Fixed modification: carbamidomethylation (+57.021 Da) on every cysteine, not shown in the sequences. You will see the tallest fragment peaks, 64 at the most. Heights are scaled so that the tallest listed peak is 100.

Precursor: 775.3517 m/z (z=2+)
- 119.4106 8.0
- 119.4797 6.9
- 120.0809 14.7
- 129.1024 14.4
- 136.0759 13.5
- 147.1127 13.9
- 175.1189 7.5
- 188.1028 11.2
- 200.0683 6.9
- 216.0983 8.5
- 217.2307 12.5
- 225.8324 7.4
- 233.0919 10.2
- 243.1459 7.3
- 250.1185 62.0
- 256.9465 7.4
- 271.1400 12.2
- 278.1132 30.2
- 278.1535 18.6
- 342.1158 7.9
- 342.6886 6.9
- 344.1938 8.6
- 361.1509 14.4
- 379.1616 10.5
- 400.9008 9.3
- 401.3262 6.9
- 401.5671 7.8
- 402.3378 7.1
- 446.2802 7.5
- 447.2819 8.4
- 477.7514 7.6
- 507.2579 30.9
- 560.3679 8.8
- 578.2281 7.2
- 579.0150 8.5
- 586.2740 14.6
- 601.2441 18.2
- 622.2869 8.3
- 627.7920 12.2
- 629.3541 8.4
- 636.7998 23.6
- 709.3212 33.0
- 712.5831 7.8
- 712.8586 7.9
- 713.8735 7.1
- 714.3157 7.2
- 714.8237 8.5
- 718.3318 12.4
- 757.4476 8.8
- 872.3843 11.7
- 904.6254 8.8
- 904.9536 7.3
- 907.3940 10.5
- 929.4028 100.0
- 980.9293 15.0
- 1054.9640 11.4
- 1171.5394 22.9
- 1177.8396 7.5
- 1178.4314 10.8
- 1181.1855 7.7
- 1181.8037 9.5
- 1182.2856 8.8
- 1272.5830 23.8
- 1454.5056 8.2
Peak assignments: 147.1127 (y1), 278.1535 (y2), 507.2579 (y4), 622.2869 (y5), 709.3212 (y6), 872.3843 (y7), 929.4028 (y8), 1171.5394 (y9), 586.2740 (y9²⁺), 1272.5830 (y10), 636.7998 (y10²⁺), 718.3318 (y11²⁺), 278.1132 (b2), 379.1616 (b3), 129.1024 (y1-H2O), 627.7920 (y10-H2O²⁺), 361.1509 (b3-H2O), 250.1185 (a2), 344.1938 (int TK(gg)), 136.0759 (immonium Y)
Best candidate: NYTK(gg)GYSDTQMK
Certainty: 99%
Intensity explained: 55%
Cleavages seen: 10 of 11
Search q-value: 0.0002
Source protein: Equilibrative nucleoside transporter protein (A0A0F7SLI9)
Protein's organism: Phaffia rhodozyma
Neutral mass: 1548.689 Da
Order not fixed by the main ion series: T9-Q10

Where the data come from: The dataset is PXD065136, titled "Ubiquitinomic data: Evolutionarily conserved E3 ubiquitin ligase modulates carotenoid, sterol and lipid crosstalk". Taxon: Phaffia rhodozyma. Cleavage enzyme: trypsin. Precursors were fragmented using HCD; instrument: Q Exactive HF-X.